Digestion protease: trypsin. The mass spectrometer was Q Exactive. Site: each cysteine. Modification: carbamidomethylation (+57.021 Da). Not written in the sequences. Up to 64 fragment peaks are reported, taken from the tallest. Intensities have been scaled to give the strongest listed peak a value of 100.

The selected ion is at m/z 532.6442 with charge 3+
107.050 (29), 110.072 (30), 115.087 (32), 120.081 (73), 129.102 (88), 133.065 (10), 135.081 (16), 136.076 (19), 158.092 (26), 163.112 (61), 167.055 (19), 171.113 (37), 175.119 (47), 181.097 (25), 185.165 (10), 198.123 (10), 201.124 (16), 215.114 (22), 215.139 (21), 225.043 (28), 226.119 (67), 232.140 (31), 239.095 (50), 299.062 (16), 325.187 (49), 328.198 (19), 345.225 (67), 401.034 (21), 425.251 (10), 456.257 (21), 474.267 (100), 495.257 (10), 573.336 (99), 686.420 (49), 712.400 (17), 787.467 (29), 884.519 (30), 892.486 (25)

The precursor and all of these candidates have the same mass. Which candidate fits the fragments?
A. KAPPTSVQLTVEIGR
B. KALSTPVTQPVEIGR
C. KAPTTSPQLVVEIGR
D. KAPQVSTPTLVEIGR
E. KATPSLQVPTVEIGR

D: KAPQVSTPTLVEIGR. Counting the matched b and y ions gives 6 for A, 5 for B, 5 for C, 10 for D and 5 for E.

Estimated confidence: 99%
Assigned peaks: {"y1-NH3": 158.09, "int. IG": 171.11, "y1": 175.12, "int. PQ-CO": 198.12, "y2-NH3": 215.11, "int. TL": 215.14, "int. PQ": 226.12, "y2": 232.14, "int. PQV": 325.19, "y3-NH3": 328.20, "y3": 345.23, "b4": 425.25, "y4-H2O": 456.26, "y4": 474.27, "y5": 573.34, "y6": 686.42, "b7": 712.40, "y7": 787.47, "y8": 884.52, "b9-H2O": 892.49}